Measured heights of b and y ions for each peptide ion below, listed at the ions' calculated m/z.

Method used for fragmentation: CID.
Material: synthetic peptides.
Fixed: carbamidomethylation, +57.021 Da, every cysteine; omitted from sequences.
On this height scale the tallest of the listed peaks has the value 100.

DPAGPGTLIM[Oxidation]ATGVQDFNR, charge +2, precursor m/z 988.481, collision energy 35
284.124	1	b3
289.162	2	y2
341.146	3	b4
436.230	15	y3
438.198	2	b5
495.220	3	b6
504.249	1	y9^2+
551.257	19	y4
596.267	10	b7
634.309	2	y11^2+
679.316	36	y5
709.352	25	b8
769.885	2	y14^2+
778.384	11	y6
818.412	78	y15^2+
822.436	30	b9
835.406	52	y7
846.922	100	y16^2+
882.441	27	y17^2+
930.967	22	y18^2+
936.453	35	y8
969.471	15	b10
1007.490	36	y9
1040.508	16	b11
1141.556	20	b12
1154.526	55	y10
1198.577	5	b13
1267.610	47	y11
1297.646	21	b14
1380.694	22	y12
1425.704	10	b15
1481.742	7	y13
1538.763	3	y14
1540.731	5	b16
1635.816	8	y15
1687.800	4	b17
1692.837	4	y16
1763.875	1	y17
1801.843	3	b18

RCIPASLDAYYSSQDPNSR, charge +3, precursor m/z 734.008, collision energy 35
262.151	2	y2
317.139	1	b2
343.176	1	b6^2+
358.670	1	y6^2+
376.194	2	y3
399.718	1	b7^2+
402.186	1	y7^2+
430.223	6	b3
445.702	1	y8^2+
457.232	3	b8^2+
473.247	36	y4
492.750	12	b9^2+
527.233	8	y9^2+
527.276	8	b4
574.282	28	b10^2+
588.274	76	y5
598.313	2	b5
608.765	5	y10^2+
644.284	2	y11^2+
655.814	43	b11^2+
685.345	7	b6
699.330	35	b12^2+
701.797	5	y12^2+
716.332	29	y6
758.339	1	y13^2+
798.429	31	b7
803.364	23	y7
806.875	100	b14^2+
864.388	60	b15^2+
885.900	1	y16^2+
890.396	28	y8
912.915	2	b16^2+
913.456	5	b8
942.442	1	y17^2+
969.936	8	b17^2+
984.493	12	b9
1013.452	5	b18^2+
1022.457	1	y18^2+
1053.460	13	y9
1147.556	12	b10
1216.523	3	y10
1310.620	4	b11
1397.652	1	b12
1402.587	1	y12
1727.769	1	b15

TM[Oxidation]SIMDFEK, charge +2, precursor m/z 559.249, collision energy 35
249.090	18	b2
269.629	1	y4^2+
276.155	2	y2
335.149	1	y5^2+
336.122	5	b3
423.224	10	y3
435.207	1	y7^2+
449.206	4	b4
508.725	7	y8^2+
538.251	9	y4
580.247	2	b5
669.291	24	y5
695.274	5	b6
782.375	15	y6
842.342	1	b7
869.407	100	y7
971.385	4	b8
1016.443	1	y8

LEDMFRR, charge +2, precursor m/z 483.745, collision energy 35
175.119	9	y1
243.134	8	b2
305.168	76	y4^2+
331.220	2	y2
358.161	5	b3
362.682	75	y5^2+
396.689	3	b6^2+
427.203	100	y6^2+
478.288	8	y3
489.201	3	b4
609.329	3	y4
636.270	15	b5
724.356	13	y5
792.371	17	b6
853.398	3	y6

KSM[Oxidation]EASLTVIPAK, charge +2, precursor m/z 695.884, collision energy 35
216.134	1	b2
218.150	3	y2
315.203	95	y3
325.644	1	b6^2+
363.170	3	b3
371.247	1	y7^2+
382.186	1	b7^2+
428.287	22	y4
450.282	2	y9^2+
482.244	2	b9^2+
492.212	5	b4
527.355	4	y5
563.249	6	b5
587.313	2	b11^2+
588.321	3	y11^2+
622.831	4	b12^2+
628.403	11	y6
631.837	7	y12^2+
650.281	7	b6
741.487	5	y7
763.365	6	b7
828.519	15	y8
864.413	5	b8
899.556	15	y9
963.482	18	b9
1028.599	7	y10
1076.566	100	b10
1173.618	1	b11
1175.634	4	y11
1244.656	6	b12
1262.666	24	y12

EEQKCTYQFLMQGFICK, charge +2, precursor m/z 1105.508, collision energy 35
307.143	1	y2
387.151	7	b3
420.228	16	y3
515.246	5	b4
534.227	1	b8^2+
567.296	15	y4
572.288	1	y9^2+
624.317	71	y5
636.317	1	y10^2+
664.303	7	b10^2+
675.277	10	b5
752.376	42	y6
768.373	1	y12^2+
776.324	10	b6
822.363	4	b13^2+
848.388	3	y13^2+
883.416	100	y7
912.436	45	y14^2+
939.388	24	b7
952.440	4	b15^2+
976.465	63	y15^2+
996.501	73	y8
1032.455	21	b16^2+
1040.986	5	y16^2+
1067.446	20	b8
1143.569	85	y9
1214.515	15	b9
1271.628	57	y10
1327.599	29	b10
1434.691	39	y11
1458.639	25	b11
1535.739	49	y12
1586.698	21	b12
1643.719	5	b13
1695.769	59	y13
1790.788	10	b14
1823.864	5	y14
1903.872	13	b15

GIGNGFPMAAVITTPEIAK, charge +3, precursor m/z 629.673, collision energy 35
218.150	3	y2
228.134	9	b3
279.168	3	y5^2+
331.234	10	y3
342.177	25	b4
380.216	4	y7^2+
399.199	8	b5
436.758	9	y8^2+
460.277	2	y4
486.292	6	y9^2+
521.811	9	y10^2+
546.267	26	b6
557.329	49	y5
643.320	4	b7
658.377	40	y6
671.376	100	y13^2+
744.910	34	y14^2+
759.425	98	y7
773.421	36	y15^2+
774.360	19	b8
830.442	23	y16^2+
845.397	17	b9
872.509	64	y8
915.495	3	y18^2+
916.435	45	b10
971.577	11	y9
1015.503	53	b11
1042.614	4	y10
1113.651	2	y11
1128.587	6	b12
1229.635	1	b13
1244.692	1	y12
1330.682	1	b14
1556.778	1	b16

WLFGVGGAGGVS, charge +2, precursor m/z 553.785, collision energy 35
205.118	1	y2
262.140	1	y3
300.171	1	b2
319.161	1	y4
390.198	2	y5
447.220	6	y6
447.239	6	b3
504.241	100	y7
504.261	100	b4
603.310	100	y8
603.329	100	b5
660.331	8	y9
660.350	8	b6
717.372	1	b7
788.409	3	b8
807.400	1	y10
845.430	1	b9
902.452	3	b10
920.484	1	y11
1001.520	9	b11

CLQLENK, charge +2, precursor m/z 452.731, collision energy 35
147.113	4	y1
261.156	29	y2
274.122	35	b2
316.174	1	y5^2+
390.198	18	y3
402.181	30	b3
503.282	48	y4
515.265	14	b4
631.341	100	y5
644.307	22	b5
744.425	4	y6
758.350	8	b6